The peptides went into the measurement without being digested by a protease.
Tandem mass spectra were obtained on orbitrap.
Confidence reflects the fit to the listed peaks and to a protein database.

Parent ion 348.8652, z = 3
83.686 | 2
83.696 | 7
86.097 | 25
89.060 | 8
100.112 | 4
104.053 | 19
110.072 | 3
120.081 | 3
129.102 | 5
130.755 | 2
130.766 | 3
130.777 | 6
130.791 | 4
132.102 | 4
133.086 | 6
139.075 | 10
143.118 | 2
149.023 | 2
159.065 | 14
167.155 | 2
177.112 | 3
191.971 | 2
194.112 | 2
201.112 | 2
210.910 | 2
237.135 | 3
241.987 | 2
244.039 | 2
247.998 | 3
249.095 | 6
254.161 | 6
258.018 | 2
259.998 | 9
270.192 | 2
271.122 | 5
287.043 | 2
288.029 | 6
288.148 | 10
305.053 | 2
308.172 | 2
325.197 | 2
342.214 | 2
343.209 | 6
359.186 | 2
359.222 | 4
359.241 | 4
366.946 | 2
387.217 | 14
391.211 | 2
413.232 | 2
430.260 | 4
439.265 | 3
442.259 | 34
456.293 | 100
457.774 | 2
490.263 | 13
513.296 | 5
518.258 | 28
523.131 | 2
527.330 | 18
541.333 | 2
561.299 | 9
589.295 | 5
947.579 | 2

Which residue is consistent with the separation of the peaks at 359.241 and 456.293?
The residue matching the gap of 97.052 is proline (P), residue mass 97.053.

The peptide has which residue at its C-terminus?
L/I, that is, leucine or isoleucine.

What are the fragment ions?
132.102 y1 +L | 359.241 y3 +RA | 456.293 y4 +P | 527.330 y5 +A | 288.148 b2 +MR | 387.217 b3 +V | 194.112 b3^2 | 518.258 b4 +M | 589.295 b5 +A | 342.214 y3-17 | 439.265 y4-17 | 271.122 b2-17 | 359.222 a3 | 490.263 a4 | 561.299 a5 | 254.161 internal-PR | 325.197 internal-APR | 86.097 Imm-L/I | 104.053 Imm-M

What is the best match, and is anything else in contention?
- MRVMAPRAL (prob. 99%)